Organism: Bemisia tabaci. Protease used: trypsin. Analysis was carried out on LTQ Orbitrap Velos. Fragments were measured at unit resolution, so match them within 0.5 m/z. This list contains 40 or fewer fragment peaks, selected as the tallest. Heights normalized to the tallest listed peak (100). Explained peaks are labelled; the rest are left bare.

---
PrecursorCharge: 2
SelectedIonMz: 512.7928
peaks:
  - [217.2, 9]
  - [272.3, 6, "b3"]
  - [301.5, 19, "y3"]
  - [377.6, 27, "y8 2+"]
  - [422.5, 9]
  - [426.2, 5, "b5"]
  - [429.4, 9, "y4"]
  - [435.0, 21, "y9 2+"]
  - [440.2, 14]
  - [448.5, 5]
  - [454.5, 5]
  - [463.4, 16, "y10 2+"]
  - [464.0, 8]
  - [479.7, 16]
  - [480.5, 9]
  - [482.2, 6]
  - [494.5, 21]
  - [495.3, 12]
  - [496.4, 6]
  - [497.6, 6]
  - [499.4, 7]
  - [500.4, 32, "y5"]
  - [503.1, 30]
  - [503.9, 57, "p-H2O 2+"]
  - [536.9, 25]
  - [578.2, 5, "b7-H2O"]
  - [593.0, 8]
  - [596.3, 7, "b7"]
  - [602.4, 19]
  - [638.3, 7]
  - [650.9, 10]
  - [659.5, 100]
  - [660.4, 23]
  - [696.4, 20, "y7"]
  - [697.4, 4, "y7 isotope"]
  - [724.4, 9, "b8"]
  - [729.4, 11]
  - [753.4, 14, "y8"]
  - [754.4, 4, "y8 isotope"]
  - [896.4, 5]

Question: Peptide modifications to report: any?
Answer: No, none.

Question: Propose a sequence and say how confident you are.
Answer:
  VGDGPVAKPGK, high, 99%

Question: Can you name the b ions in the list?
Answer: b3, b5, b7 and b8.